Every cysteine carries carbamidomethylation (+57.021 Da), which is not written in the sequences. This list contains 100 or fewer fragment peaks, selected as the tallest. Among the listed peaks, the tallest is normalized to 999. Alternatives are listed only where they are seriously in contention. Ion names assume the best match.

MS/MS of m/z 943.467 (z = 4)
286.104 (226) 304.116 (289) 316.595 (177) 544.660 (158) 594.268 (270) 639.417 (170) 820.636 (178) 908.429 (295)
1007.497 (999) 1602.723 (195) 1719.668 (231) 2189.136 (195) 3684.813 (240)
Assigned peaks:
y6: 594.268
y9: 908.429
y10: 1007.497
Hits:
1. VSNVNKDQVSYWINEIANQYADLVVTNVSTGSDK, 0.60
2. none of these, 0.40
Observed mass: 3769.839 Da

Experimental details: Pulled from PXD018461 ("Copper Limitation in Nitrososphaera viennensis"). The sample was prepared from Nitrososphaera viennensis EN76. Recorded for this sample: strain: EN76; material: cells; treatment: copper limitation (TETA chelator); time: 13 days; extract: TRIzol protein extract. The digestion used trypsin. Spectra were acquired on Q Exactive Plus. The peak lists were processed by MaxQuant, which moves fragments of known charge to their 1+ m/z.